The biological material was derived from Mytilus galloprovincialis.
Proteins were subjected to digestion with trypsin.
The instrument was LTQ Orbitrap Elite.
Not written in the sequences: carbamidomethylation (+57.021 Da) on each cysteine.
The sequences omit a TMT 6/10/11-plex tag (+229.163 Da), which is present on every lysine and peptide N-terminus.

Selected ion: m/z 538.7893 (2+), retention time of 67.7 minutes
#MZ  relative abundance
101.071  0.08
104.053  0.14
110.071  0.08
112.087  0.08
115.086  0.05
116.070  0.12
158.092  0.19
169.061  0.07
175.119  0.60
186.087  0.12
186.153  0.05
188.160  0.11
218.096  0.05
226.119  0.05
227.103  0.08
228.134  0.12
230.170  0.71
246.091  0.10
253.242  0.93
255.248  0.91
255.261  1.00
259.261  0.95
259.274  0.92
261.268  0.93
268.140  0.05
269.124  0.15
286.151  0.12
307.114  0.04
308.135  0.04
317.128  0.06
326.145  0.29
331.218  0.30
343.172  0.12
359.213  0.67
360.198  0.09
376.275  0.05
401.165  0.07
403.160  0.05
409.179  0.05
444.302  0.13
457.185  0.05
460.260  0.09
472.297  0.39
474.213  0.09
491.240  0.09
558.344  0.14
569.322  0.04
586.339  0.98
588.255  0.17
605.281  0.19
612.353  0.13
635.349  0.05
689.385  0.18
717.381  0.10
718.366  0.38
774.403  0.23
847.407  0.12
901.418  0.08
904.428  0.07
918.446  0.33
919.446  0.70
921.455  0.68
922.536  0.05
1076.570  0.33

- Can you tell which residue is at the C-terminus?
  It is arginine (R).

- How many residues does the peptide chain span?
  The peptide is 7 residues long.

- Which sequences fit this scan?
  EINMGQR (99%)

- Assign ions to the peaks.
  175.12 (y1+); 360.20 (y3+); 491.24 (y4+); 605.28 (y5+); 718.37 (y6+); 359.21 (b1+); 472.30 (b2+); 586.34 (b3+); 717.38 (b4+); 774.40 (b5+); 158.09 (y1-NH3+); 286.15 (y2-NH3+); 343.17 (y3-NH3+); 474.21 (y4-NH3+); 588.26 (y5-NH3+); 331.22 (a1+); 444.30 (a2+); 558.34 (a3+); 689.39 (a4+); 1076.57 (p+); 317.13 (internal MGQ); 101.07 (imm. Q); 104.05 (imm. M); 112.09 (imm. R-NH3); 230.17 (intact tag)